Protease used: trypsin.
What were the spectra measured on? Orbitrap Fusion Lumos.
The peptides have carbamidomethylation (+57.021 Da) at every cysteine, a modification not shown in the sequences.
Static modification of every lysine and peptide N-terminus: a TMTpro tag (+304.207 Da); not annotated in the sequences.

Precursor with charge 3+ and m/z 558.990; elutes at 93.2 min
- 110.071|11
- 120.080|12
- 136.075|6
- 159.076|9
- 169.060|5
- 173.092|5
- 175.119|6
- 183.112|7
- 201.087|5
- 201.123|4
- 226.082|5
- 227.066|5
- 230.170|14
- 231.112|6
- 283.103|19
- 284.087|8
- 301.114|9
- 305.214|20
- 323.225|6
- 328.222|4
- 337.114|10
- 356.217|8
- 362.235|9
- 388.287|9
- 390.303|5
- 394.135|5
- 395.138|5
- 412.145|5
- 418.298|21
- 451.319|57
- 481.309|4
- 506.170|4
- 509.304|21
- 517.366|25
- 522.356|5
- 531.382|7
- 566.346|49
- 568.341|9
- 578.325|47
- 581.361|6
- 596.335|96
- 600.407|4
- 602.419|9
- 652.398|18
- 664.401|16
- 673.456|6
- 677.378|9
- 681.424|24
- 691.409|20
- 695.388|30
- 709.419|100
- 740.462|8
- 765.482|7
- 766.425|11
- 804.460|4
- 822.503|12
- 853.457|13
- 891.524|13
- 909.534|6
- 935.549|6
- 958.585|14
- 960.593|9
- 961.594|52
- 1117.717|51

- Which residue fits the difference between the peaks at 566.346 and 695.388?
  Gap: 129.042 | Match: glutamate (E) | Residue mass: 129.043

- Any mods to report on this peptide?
  No, none to report.

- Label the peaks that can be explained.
  451.319 is y(1), 566.346 is y(2), 695.388 is y(3), 766.425 is y(4), 853.457 is y(5), 362.235 is b(1), 509.304 is b(2), 596.335 is b(3), 709.419 is b(4), 822.503 is b(5), 909.534 is b(6), 677.378 is y(3)-H2O, 578.325 is b(3)-H2O, 691.409 is b(4)-H2O, 891.524 is b(6)-H2O, 481.309 is a(2), 568.341 is a(3), 681.424 is a(4), 159.076 is internal SA, 173.092 is internal AE-CO, 183.112 is internal SL-H2O, 201.087 is internal AE, 201.123 is internal SL, 120.080 is immonium F, 305.214 is intact tag

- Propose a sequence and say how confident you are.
    GFSLLSAEDK: 99%

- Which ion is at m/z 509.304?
  m/z 509.304 is identified as b(2), representing the first 2 residues (GF), charge 1+.

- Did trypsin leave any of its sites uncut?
  No, none.